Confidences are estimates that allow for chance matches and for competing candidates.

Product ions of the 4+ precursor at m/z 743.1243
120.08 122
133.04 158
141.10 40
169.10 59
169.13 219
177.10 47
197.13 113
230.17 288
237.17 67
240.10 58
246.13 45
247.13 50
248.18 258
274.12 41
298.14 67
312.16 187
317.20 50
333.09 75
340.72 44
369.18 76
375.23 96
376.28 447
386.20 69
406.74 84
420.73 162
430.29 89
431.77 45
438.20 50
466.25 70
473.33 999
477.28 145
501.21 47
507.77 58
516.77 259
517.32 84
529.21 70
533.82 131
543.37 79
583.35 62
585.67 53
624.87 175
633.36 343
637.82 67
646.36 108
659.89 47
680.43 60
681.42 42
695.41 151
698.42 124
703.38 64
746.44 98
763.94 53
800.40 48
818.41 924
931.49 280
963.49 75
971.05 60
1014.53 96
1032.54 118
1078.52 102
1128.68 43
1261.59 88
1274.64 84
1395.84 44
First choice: [+229.1629]-SLSEGDITC[+57.0215]SVGFIPVDGC[+57.0215]IC[+57.0215]PK[+229.1629], 99%
Formula: C122[13C]8H211N29[15N]2O41S3 | Precursor error: -2.3 ppm | Explained intensity: 67% | Protein match: Mucin-5AC (MUC5AC, P98088) | Residues: 723-745 | Measured neutral mass: 2968.468 Da
Assignments:
- immonium F, 120.08
- immonium C(cam), 133.04
- internal PV-CO, 169.13
- internal PV, 197.13
- whole tag, 230.17
- y2^2, 237.17
- internal C[+57.0215]I-CO, 246.13
- internal C[+57.0215]I, 274.12
- internal PVD, 312.16
- b1, 317.20
- internal DGC[+57.0215], 333.09
- internal PVDG, 369.18
- y1, 376.28
- b2, 430.29
- y2, 473.33
- b3, 517.32
- internal PVDGC[+57.0215], 529.21
- y3, 633.36
- y9^2, 637.82
- b4, 646.36
- b5, 703.38
- y4, 746.44
- b6-H2O, 800.40
- b6, 818.41
- b7, 931.49
- y6, 963.49
- b8-H2O, 1014.53
- b8, 1032.54
- y7, 1078.52
- b10-H2O, 1261.59
- y9, 1274.64

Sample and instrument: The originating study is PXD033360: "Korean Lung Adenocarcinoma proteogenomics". Sample organism: Homo sapiens. Sample details: material: lung tissue; clinical group: never-smoker lung adenocarcinoma without EGFR or ALK alteration; extract: tryptic peptides, high-pH reversed-phase fraction, global proteome; fraction: 18. Proteolysis was carried out with trypsin. The instrument in this experiment was Q Exactive; ions were fragmented by HCD.